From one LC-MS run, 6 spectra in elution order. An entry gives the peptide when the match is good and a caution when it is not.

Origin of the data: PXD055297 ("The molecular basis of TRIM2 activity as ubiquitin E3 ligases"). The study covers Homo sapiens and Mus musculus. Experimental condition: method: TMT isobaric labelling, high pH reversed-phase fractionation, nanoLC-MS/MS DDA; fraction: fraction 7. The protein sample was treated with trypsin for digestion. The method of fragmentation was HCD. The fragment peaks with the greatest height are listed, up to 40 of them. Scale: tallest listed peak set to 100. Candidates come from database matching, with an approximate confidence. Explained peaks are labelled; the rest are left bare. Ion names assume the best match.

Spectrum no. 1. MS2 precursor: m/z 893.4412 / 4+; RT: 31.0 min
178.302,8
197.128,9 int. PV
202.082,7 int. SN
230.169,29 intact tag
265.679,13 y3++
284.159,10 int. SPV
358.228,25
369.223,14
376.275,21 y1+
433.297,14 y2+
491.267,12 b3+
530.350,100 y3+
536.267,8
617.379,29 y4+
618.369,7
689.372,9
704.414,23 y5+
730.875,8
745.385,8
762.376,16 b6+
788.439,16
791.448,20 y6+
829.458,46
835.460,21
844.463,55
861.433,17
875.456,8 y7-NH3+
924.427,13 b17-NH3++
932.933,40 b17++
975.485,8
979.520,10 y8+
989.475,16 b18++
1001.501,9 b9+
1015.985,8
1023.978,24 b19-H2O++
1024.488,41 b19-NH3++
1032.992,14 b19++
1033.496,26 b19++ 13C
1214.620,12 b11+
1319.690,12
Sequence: [+229.1629]-SSSPSSPAAVNHHSSSDISPVSNESTSSSPGK[+229.1629] isolated at M+1
Confidence in the match: good
Modified residues: a TMT 6/10/11-plex tag on the N-terminus and a TMT 6/10/11-plex tag on K32
Molecular formula: C141[13C]8H239N41[15N]2O58
Calculated monoisotopic mass: 3568.7283 Da
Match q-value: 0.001
From protein: Peroxisomal membrane protein PEX14 (Pex14, Q9R0A0)
Position in protein: 247-278
Measured neutral mass: 3569.736 Da (M+1 peak)

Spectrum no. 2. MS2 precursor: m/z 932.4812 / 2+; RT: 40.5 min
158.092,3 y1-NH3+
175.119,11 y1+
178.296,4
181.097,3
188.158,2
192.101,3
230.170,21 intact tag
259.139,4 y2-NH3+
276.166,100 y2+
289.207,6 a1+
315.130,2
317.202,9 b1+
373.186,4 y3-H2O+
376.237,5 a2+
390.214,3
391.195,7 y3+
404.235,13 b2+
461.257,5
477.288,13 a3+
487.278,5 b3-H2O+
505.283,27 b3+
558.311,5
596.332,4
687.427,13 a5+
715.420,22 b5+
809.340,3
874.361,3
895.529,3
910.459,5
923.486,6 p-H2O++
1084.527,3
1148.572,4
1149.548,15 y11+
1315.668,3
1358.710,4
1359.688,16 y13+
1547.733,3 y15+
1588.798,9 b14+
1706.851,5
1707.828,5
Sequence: [+229.1629]-SSTPLPTVSSSAEN[+0.9840]TR
Confidence in the match: fair
Measured neutral mass: 1862.948 Da

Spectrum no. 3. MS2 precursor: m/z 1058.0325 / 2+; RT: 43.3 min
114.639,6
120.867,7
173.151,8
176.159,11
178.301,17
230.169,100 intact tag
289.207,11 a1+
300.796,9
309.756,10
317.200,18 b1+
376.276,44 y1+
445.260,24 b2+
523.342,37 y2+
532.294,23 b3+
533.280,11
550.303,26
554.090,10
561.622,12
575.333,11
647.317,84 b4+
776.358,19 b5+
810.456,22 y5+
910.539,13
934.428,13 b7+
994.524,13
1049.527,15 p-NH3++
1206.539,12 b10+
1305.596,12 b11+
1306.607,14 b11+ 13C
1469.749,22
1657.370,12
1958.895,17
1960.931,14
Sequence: [+229.1629]-SQSN[+0.9840]ESAGSQVGTEFK[+229.1629]
Confidence in the match: firm
Modified residues: a TMT 6/10/11-plex tag on the N-terminus, deamidation on N4 and a TMT 6/10/11-plex tag on K16
Molecular formula: C83[13C]8H145N21[15N]2O34
Calculated monoisotopic mass: 2114.0533 Da
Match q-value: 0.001
From protein: E3 SUMO-protein ligase RanBP2 (Ranbp2, Q9ERU9)
Position in protein: 1662-1677
Measured neutral mass: 2114.050 Da

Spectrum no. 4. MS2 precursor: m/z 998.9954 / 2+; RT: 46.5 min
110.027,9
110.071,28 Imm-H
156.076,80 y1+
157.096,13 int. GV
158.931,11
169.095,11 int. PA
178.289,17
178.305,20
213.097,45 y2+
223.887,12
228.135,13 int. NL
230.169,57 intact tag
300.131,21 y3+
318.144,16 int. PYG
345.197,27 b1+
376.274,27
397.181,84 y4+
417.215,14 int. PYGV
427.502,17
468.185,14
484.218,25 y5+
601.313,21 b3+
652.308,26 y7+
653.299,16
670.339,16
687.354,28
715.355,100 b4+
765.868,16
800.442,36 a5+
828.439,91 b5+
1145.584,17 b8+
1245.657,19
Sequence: [+229.1629]-DQQNLPYGVTPASPSGH
Confidence in the match: firm
Modified residues: a TMT 6/10/11-plex tag on the N-terminus
Molecular formula: C84[13C]4H134N23[15N]O29
Calculated monoisotopic mass: 1995.9853 Da
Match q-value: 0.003
Measured neutral mass: 1995.976 Da

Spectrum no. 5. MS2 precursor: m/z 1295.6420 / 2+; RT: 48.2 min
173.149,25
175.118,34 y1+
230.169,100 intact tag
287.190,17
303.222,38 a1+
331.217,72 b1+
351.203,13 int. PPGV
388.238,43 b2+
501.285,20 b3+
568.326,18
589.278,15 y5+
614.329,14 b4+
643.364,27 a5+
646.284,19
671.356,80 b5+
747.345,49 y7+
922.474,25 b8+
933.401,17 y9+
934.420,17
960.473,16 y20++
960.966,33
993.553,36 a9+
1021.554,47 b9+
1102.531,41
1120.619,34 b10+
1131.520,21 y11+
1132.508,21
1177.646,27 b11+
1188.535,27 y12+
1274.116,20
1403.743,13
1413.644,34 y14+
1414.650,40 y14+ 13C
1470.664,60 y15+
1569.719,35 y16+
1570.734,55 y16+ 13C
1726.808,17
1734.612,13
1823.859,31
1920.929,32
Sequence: [+229.1629]-TGP[+15.9949]P[+15.9949]GPPGVVGPQGPTGETGPMGER
Confidence in the match: good
Modified residues: a TMT 6/10/11-plex tag on the N-terminus, oxidation on P3 and oxidation on P4
Molecular formula: C107[13C]4H177N30[15N]O38S
Calculated monoisotopic mass: 2589.2696 Da
Measured neutral mass: 2589.269 Da

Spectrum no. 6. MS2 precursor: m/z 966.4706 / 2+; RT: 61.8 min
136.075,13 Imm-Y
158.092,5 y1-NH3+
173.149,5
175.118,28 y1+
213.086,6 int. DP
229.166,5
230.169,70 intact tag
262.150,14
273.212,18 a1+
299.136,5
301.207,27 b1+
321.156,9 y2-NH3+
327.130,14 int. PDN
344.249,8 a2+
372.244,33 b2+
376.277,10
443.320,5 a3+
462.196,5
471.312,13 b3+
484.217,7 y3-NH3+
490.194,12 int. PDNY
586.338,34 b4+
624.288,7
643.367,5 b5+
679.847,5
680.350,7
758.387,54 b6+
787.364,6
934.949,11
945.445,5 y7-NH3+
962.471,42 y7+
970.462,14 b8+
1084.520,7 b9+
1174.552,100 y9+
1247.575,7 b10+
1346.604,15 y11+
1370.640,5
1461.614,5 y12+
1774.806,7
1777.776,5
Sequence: [+229.1629]-AAVDGDPDNYIAYYR
Confidence in the match: firm
Modified residues: a TMT 6/10/11-plex tag on the N-terminus
Molecular formula: C84[13C]4H127N20[15N]O28
Calculated monoisotopic mass: 1930.9264 Da
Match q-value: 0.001
Measured neutral mass: 1930.927 Da